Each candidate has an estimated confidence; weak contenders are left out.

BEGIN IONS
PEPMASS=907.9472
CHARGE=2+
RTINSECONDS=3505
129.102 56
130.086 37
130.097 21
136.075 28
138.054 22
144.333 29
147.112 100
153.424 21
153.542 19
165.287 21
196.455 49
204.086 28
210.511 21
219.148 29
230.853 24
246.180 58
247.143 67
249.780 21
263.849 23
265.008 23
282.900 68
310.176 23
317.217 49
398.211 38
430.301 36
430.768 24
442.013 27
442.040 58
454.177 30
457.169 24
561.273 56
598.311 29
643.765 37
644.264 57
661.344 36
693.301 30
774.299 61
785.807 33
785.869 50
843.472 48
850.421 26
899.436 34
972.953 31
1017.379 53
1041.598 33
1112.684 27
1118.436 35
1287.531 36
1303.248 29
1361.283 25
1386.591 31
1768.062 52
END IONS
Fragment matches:
ion	m/z
y1+ +K	147.112
y2+ +V	246.180
y3+ +A	317.217
y4+ +L	430.301
y11+	1041.598
y18++	850.421
b8+	774.299
b11+ +AGD	1017.379
b12+ +T	1118.436
b14++ +PA	643.765
b15++ +V	693.301
y1-H2O+	129.102
y1-NH3+	130.086
p-NH3++	899.436
b14++ M+1	644.264
Proposed sequence: DDRGSGADAGDTPAVLAVK
Confidence: very strong
Modified residues: none | Calculated mass: 1813.8806 Da | Mass error: -0.4 ppm | Matched intensity: 36% | Bond coverage: 9 of 18 | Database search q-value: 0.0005 | Protein match: Delta-aminolevulinic acid dehydratase (ALAD, A0A671XVW2) | Residues: 105-123 | Order not fixed by the main ion series: D2-D8, A9-D11, P13-A14

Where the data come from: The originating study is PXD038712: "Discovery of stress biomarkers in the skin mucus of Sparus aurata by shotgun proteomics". Biological source: Sparus aurata. The peptides result from digestion with trypsin. Instrument: Q Exactive.